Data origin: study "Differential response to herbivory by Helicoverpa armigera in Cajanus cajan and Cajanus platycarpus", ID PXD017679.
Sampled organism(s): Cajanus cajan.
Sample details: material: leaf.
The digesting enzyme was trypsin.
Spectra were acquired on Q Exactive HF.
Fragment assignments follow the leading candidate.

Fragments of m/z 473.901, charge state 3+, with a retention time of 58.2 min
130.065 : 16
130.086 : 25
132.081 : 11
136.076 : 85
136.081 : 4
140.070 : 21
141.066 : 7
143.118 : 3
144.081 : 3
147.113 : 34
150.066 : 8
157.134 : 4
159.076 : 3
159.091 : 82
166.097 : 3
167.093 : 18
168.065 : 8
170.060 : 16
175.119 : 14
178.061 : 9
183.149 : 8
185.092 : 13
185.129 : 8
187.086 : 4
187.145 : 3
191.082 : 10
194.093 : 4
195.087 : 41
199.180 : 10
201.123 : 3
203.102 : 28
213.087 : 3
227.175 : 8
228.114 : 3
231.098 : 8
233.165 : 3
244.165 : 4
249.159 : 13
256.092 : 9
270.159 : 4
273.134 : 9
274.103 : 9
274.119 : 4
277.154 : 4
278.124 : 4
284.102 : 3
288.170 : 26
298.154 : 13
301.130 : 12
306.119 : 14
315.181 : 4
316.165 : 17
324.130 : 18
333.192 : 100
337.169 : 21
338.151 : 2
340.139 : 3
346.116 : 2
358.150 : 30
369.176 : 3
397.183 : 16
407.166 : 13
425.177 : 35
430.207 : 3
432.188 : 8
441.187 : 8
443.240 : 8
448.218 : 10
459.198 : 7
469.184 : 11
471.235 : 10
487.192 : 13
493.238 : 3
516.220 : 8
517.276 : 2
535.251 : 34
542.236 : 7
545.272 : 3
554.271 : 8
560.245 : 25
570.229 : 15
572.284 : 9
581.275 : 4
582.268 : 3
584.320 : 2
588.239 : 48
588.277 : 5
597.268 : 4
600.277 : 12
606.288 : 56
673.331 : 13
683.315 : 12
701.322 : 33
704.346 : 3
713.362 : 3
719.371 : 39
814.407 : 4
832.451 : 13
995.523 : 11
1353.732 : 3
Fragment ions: y1 +K = 147.113 | y2 +W = 333.192 | y3 +D = 448.218 | y4 +S = 535.251 | y5 +A = 606.288 | y6 +I = 719.371 | y7 +I = 832.451 | y8 +Y = 995.523 | b2 +TE = 231.098 | b4 +GH = 425.177 | b5 +Y = 588.239 | b6 +I = 701.322 | b7 +I = 814.407 | y1-NH3 = 130.086 | y2-H2O = 315.181 | y2-NH3 = 316.165 | y3-H2O = 430.207 | y5-H2O = 588.277 | b2-H2O = 213.087 | b4-H2O = 407.166 | b5-H2O = 570.229 | b6-H2O = 683.315 | a2 = 203.102 | a4 = 397.183 | a5 = 560.245 | a6 = 673.331 | internal AS-H2O = 141.066 | internal IA-CO = 157.134 | internal AS = 159.076 | internal GH-CO = 167.093 | internal IA = 185.129 | internal GH = 195.087 | internal II-CO = 199.180 | internal II = 227.175 | internal YI-CO = 249.159 | internal ASD-H2O = 256.092 | internal HY-CO = 273.134 | internal ASD = 274.103 | internal YI = 277.154 | internal HY = 301.130 | internal EGH-H2O = 306.119 | internal EGH = 324.130 | internal GHY = 358.150 | internal GHYI = 471.235 | internal EGHY = 487.192 | imm Y = 136.076 | imm W = 159.091
Proposed peptide: TEGHYIIASDWK [99%]
Mods: none; Molecular formula: C65H94N16O20; Calculated monoisotopic mass: 1418.6830 Da; Intensity explained: 73%; Backbone bonds with an ion: 9 of 11; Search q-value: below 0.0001; Precursor neutral mass: 1418.681 Da; Order not shown by the fragments: T1-E2, G3-H4